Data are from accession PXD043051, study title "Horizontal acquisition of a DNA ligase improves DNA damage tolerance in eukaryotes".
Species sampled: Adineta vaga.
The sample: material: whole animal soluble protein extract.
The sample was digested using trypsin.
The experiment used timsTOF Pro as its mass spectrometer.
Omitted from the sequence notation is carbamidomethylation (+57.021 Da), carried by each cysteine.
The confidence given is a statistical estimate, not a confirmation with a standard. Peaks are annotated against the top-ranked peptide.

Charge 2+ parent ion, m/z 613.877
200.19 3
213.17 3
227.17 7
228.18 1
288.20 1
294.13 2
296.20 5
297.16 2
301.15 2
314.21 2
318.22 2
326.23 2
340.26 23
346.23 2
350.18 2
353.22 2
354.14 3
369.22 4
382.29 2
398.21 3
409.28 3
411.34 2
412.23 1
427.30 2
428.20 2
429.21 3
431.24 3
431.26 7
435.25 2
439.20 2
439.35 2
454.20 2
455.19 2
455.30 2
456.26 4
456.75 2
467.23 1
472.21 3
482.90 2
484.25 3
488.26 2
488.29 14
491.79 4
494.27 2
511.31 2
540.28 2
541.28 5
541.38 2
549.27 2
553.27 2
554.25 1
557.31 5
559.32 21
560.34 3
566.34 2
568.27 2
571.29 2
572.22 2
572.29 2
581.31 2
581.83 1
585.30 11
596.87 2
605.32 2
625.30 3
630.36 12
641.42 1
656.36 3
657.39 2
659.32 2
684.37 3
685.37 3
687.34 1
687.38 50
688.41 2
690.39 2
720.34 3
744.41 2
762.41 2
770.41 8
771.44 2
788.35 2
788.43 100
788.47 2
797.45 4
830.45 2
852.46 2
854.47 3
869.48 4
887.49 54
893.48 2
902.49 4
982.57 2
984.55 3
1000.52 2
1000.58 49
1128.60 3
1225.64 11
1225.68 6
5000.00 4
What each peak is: 788.43 (y9), 887.49 (y10), 687.38 (y8), 1000.58 (y11), 340.26 (b3), 559.32 (y6), 488.29 (y5), 630.36 (y7), 770.41 (y9-18), 227.17 (b2), 431.26 (y4), 491.79 (y11-18^2+), 869.48 (y10-18), 982.57 (y11-18), 427.30 (internal ILVT), 435.25 (y10-18^2+)
Possible peptides: {"LILVTGAAGNIGK": "99%"}
Mods: none | Chemical formula: C55H99N15O16 | Intensity explained: 62% | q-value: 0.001 | Residues whose order the peaks leave open: N10-K13